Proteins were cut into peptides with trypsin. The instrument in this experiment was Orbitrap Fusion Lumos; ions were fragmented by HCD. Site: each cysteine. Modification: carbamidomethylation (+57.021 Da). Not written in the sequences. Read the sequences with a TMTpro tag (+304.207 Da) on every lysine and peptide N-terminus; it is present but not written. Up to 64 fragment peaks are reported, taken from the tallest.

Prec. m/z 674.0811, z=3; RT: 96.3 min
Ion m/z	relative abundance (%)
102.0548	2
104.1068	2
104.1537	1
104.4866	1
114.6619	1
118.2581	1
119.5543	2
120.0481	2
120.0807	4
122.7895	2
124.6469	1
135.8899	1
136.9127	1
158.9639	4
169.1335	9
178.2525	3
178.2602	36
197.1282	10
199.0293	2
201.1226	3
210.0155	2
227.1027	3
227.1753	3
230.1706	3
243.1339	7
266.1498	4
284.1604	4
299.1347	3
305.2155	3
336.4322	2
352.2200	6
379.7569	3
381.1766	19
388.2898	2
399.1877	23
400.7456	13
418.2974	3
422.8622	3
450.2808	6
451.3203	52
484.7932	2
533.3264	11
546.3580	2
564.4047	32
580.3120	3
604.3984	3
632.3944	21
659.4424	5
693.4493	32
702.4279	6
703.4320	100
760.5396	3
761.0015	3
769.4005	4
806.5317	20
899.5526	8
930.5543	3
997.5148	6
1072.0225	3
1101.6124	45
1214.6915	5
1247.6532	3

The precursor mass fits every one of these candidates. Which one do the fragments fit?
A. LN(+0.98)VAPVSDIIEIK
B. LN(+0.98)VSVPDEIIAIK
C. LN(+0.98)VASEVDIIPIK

Candidate A, LN(+0.98)VAPVSDIIEIK. b and y ions with a match: 11 for A, 5 for B and 6 for C.

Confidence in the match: confident, 99%
Fragment annotation:
102.0548 imm. E
169.1335 int(PV-CO)
197.1282 int(PV)
227.1753 int(II)
243.1339 int(IE)
266.1498 int(PVS-H2O)
284.1604 int(PVS)
305.2155 whole tag
399.1877 int(PVSD)
418.2974 b1
451.3203 y1
533.3264 b2
564.4047 y2
604.3984 a3
632.3944 b3
693.4493 y3
703.4320 b4
806.5317 y4
899.5526 b6
1101.6124 b8
1214.6915 b9